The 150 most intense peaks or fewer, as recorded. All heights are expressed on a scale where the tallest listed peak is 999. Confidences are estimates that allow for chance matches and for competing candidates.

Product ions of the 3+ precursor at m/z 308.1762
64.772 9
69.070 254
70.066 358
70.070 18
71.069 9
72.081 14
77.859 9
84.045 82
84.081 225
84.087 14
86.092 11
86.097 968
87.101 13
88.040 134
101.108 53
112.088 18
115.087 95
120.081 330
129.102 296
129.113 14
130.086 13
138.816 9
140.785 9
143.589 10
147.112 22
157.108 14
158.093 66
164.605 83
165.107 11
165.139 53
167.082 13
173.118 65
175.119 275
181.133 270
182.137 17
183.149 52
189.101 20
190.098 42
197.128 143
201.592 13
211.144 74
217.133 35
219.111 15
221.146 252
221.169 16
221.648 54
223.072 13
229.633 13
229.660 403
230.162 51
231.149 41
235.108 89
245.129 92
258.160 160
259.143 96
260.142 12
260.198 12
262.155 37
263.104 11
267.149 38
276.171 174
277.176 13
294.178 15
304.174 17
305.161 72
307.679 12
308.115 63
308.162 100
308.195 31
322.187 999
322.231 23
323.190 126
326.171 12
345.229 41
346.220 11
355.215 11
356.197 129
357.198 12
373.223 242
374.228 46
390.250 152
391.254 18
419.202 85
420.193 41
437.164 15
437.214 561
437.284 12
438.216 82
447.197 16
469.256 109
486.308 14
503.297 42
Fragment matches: y1 +R = 175.119, y2 +F = 322.187, y3 +D = 437.214, y3^2 = 219.111, b2 +KF = 276.171, b3 +P = 373.223, b4 +I = 486.308, y1-H2O = 157.108, y1-NH3 = 158.093, y2-H2O = 304.174, y2-NH3 = 305.161, y3-H2O = 419.202, b2-H2O = 258.160, b2-NH3 = 259.143, b3-H2O = 355.215, b3-NH3 = 356.197, a1 = 101.108, a3 = 345.229, internal PI-CO = 183.149, internal PI = 211.144, internal FP-CO = 217.133, internal DF-CO = 235.108, internal FP = 245.129, internal DF = 263.104, internal PID = 326.171, immonium P = 70.066, immonium K-NH3 = 84.081, immonium L/I = 86.097, immonium D = 88.040, immonium R-NH3 = 112.088, immonium F = 120.081, immonium R = 129.113, immonium P iso1 = 71.069, immonium L/I iso1 = 87.101, b2 iso1 = 277.176, y2 iso1 = 323.190, b3-NH3 iso1 = 357.198, b3 iso1 = 374.228, y3 iso1 = 438.216
What it could be:
* KFPIDFR, probability 98%
Mods: none
Calculated mass: 921.5072 Da
Intensity explained: 64%
Bonds covered: 5 of 6
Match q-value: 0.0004
Protein: Apolipophorin (PSYICH_LOCUS3168, A0A9P0CET2)
Protein positions: 601-607
Organism: Psylliodes chrysocephalus
Observed mass: 921.507 Da
Residues the ladder does not order: K1-F2

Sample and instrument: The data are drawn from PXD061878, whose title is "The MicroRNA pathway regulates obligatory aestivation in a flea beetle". Sample origin: Psylliodes chrysocephalus. Conditions of this sample: material: whole body, adult females (pool of 4). Cleavage enzyme: trypsin. Measured on Q Exactive (HCD).